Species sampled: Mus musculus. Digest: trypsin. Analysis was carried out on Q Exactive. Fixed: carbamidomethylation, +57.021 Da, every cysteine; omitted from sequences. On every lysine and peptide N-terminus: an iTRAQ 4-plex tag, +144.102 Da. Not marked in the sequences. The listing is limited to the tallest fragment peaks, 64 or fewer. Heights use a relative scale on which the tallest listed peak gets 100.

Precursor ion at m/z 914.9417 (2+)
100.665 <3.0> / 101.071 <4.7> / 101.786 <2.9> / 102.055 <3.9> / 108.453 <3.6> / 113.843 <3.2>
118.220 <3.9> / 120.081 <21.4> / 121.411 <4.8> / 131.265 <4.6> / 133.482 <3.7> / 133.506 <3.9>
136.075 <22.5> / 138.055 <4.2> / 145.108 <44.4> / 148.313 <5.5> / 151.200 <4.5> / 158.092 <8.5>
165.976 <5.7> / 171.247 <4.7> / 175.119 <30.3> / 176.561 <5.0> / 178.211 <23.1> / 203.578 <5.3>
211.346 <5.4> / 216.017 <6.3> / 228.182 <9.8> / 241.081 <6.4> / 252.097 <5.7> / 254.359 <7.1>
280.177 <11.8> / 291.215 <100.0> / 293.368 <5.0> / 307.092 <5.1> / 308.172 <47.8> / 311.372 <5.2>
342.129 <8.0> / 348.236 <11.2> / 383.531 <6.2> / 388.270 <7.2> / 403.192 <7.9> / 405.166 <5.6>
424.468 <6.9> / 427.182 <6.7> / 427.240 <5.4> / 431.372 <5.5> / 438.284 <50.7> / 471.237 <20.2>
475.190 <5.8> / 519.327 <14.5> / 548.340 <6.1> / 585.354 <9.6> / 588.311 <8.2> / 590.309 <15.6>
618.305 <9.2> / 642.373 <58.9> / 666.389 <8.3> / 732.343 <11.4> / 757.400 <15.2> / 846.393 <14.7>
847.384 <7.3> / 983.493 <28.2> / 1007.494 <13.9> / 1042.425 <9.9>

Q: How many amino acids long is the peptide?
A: Residue count: 12.

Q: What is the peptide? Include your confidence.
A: YYFNNPEDGFFK
Confidence: 99%

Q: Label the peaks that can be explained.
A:
ion	m/z
y1	291.215
y2	438.284
y3	585.354
y4	642.373
y5	757.400
y7	983.493
b1	308.172
b2	471.237
b3	618.305
b4	732.343
b5	846.393
a1	280.177
a3	590.309
int(PED)	342.129
imm. E	102.055
imm. F	120.081
imm. Y	136.075
whole tag	145.108